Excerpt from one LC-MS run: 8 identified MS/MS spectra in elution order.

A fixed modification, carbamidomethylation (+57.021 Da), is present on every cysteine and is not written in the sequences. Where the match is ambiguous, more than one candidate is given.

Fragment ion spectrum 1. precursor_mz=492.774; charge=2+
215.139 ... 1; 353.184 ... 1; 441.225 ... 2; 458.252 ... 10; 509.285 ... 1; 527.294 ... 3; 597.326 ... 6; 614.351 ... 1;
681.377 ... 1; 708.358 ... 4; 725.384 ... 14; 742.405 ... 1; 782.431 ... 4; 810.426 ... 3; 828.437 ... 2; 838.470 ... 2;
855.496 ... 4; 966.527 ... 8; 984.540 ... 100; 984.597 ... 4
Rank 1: EIQRPWR
P(correct): 99%
Modifications: none
Backbone bonds with an ion: 5 of 6
Ion assignments: 458.252 -> y3; 614.351 -> y4; 742.405 -> y5; 855.496 -> y6; 527.294 -> b4; 810.426 -> b6; 441.225 -> y3-NH3; 597.326 -> y4-NH3; 725.384 -> y5-NH3; 838.470 -> y6-NH3; 353.184 -> b3-H2O; 509.285 -> b4-H2O; 215.139 -> a2; 782.431 -> a6; 984.540 -> precursor

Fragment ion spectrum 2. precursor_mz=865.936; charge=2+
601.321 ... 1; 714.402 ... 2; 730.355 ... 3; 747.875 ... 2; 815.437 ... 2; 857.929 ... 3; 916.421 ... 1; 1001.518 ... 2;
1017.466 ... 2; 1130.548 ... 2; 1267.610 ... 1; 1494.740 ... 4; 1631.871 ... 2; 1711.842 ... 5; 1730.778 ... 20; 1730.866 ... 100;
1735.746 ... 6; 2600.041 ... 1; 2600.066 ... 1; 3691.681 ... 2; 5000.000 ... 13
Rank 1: HVINHLTGEPMPETR
P(correct): 90%
Modifications: none
Backbone bonds with an ion: 6 of 14
Ion assignments: 730.355 -> y6; 916.421 -> y8; 1017.466 -> y9; 1130.548 -> y10; 1267.610 -> y11; 1494.740 -> y13; 747.875 -> y13++; 601.321 -> b5; 714.402 -> b6; 1001.518 -> b9; 1730.866 -> precursor

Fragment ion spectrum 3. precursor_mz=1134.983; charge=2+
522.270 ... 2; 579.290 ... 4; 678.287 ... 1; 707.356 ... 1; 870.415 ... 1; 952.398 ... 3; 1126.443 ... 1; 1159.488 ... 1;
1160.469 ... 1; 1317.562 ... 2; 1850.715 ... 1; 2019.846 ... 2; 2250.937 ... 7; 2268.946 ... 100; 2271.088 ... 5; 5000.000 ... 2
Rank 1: FTGICNCVGTECYQGPYSR
P(correct): 90%
Modifications: only the fixed ones
Backbone bonds with an ion: 7 of 18
Ion assignments: 522.270 -> y4; 579.290 -> y5; 707.356 -> y6; 870.415 -> y7; 1159.488 -> y9; 1317.562 -> y11; 1850.715 -> y15; 952.398 -> b8; 2268.946 -> precursor

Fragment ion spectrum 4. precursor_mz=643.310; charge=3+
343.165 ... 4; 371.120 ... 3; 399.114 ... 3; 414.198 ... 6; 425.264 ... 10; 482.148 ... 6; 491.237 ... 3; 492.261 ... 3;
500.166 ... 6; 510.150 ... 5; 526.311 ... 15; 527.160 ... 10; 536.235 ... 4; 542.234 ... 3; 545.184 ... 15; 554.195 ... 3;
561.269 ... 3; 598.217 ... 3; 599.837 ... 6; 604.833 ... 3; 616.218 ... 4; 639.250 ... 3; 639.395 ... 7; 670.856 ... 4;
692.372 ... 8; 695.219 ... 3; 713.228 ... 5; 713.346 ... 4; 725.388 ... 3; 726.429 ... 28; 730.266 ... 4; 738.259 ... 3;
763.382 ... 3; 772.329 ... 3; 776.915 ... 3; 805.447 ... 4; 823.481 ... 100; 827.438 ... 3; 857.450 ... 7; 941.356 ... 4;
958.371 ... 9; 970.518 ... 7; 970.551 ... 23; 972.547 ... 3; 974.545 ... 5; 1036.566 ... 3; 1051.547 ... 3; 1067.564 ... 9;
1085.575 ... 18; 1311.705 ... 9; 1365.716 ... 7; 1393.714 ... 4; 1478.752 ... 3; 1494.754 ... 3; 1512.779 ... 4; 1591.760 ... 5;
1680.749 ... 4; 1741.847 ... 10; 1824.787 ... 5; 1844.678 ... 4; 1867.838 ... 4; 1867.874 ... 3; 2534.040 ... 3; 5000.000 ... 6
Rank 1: ADDNEANLDFPSITHIR
P(correct): 99%
Modifications: none
Backbone bonds with an ion: 12 of 16
Ion assignments: 425.264 -> y3; 526.311 -> y4; 639.395 -> y5; 726.429 -> y6; 823.481 -> y7; 970.551 -> y8; 1085.575 -> y9; 599.837 -> y10++; 692.372 -> y12++; 1512.779 -> y13; 1741.847 -> y15; 545.184 -> b5; 616.218 -> b6; 730.266 -> b7; 958.371 -> b9; 1067.564 -> y9-H2O; 1365.716 -> y12-H2O; 1494.754 -> y13-H2O; 399.114 -> b4-NH3; 598.217 -> b6-H2O; 713.228 -> b7-NH3; 941.356 -> b9-NH3; 343.165 -> int(NLD); 414.198 -> int(ANLD)

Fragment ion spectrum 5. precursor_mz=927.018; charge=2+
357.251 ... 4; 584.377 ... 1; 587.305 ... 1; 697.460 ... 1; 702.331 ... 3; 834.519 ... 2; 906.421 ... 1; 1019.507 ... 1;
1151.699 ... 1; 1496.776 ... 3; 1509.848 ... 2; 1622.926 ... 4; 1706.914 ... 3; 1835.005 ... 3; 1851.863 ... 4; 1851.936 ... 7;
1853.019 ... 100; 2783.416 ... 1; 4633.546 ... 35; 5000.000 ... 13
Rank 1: TELKDDGFLHIQVPIK
P(correct): 90%
Modifications: none
Backbone bonds with an ion: 10 of 15
Ion assignments: 357.251 -> y3; 584.377 -> y5; 697.460 -> y6; 834.519 -> y7; 1151.699 -> y10; 1509.848 -> y13; 1622.926 -> y14; 587.305 -> b5; 702.331 -> b6; 906.421 -> b8; 1019.507 -> b9; 1496.776 -> b13; 1706.914 -> b15; 1853.019 -> precursor

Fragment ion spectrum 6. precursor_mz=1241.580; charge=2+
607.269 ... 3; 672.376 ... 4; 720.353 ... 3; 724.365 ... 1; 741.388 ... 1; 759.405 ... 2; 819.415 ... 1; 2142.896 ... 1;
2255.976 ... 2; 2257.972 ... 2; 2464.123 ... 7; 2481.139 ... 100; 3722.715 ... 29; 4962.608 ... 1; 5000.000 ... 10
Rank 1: LIISNMSPNDEGNYDVITESDR
P(correct): 90%
Modifications: none
Backbone bonds with an ion: 7 of 21
Ion assignments: 607.269 -> y5; 720.353 -> y6; 819.415 -> y7; 2142.896 -> y19; 2255.976 -> y20; 672.376 -> b6; 759.405 -> b7

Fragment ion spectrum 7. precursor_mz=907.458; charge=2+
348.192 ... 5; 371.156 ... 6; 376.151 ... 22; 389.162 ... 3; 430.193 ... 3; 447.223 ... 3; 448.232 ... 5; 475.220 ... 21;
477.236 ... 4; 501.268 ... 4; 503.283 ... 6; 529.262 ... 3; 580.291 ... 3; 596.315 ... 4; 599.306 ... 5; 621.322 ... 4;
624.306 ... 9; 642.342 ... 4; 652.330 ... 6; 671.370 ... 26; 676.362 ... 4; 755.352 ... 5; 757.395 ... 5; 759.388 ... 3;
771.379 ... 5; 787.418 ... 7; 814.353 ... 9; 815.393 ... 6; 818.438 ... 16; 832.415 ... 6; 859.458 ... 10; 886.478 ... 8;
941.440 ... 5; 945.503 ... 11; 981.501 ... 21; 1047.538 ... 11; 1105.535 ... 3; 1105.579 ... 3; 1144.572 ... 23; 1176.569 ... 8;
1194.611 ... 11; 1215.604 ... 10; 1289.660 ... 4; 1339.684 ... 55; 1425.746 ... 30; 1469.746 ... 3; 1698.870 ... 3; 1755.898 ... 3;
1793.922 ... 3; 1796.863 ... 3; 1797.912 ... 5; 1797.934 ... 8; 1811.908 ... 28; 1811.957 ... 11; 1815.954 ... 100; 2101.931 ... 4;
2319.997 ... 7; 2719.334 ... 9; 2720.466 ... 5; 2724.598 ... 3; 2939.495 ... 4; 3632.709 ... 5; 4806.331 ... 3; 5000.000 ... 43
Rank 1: EATSPLAYYFPAALDGK
P(correct): 90%
Modifications: none
Backbone bonds with an ion: 7 of 16
Ion assignments: 503.283 -> y5; 671.370 -> y7; 818.438 -> y8; 981.501 -> y9; 1144.572 -> y10; 1215.604 -> y11; 1425.746 -> y13; 389.162 -> b4; 599.306 -> b6; 371.156 -> b4-H2O; 652.330 -> b7-H2O; 815.393 -> b8-H2O; 348.192 -> int(LAY)

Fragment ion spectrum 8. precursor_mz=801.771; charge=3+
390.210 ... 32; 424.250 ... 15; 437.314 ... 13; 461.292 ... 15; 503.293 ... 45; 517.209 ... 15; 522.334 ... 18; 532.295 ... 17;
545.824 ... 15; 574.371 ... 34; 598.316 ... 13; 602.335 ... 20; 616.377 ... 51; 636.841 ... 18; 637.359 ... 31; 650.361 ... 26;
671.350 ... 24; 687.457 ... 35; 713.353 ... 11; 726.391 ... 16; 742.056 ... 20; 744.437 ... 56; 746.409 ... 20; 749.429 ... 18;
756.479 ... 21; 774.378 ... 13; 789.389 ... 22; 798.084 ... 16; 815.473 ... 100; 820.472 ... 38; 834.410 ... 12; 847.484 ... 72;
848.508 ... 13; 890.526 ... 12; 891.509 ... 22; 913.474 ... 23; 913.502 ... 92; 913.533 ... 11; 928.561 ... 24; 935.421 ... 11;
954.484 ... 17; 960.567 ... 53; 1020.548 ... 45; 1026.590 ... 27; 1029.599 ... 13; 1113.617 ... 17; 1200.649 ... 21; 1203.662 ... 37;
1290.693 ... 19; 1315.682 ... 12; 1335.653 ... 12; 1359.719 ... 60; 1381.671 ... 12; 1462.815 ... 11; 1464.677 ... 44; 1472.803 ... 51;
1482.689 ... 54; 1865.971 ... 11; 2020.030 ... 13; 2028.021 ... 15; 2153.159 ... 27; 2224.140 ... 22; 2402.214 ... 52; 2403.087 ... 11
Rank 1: LHPLILCIQDSSILYDYIVK
P(correct): 99%
Modifications: only the fixed ones
Backbone bonds with an ion: 13 of 19
Ion assignments: 522.334 -> y4; 637.359 -> y5; 913.502 -> y7; 1026.590 -> y8; 1113.617 -> y9; 1200.649 -> y10; 1315.682 -> y11; 2153.159 -> y18; 461.292 -> b4; 574.371 -> b5; 687.457 -> b6; 847.484 -> b7; 424.250 -> b7++; 960.567 -> b8; 1203.662 -> b10; 602.335 -> b10++; 1290.693 -> b11; 713.353 -> y12-H2O++; 636.841 -> b11-H2O++; 1359.719 -> b12-H2O; 1472.803 -> b13-H2O; 2028.021 -> b17-NH3; 437.314 -> int(PLIL); 517.209 -> int(CIQD)

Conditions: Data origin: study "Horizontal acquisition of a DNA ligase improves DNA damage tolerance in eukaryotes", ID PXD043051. The material is from Adineta vaga. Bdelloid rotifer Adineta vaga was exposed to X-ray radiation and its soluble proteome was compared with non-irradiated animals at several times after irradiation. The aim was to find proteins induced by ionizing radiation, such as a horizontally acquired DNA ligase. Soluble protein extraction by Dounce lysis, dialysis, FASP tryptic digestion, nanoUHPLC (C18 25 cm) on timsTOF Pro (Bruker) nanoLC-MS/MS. Sample details: material: whole animal soluble protein extract. Proteins were proteolysed with trypsin. Instrument | timsTOF Pro.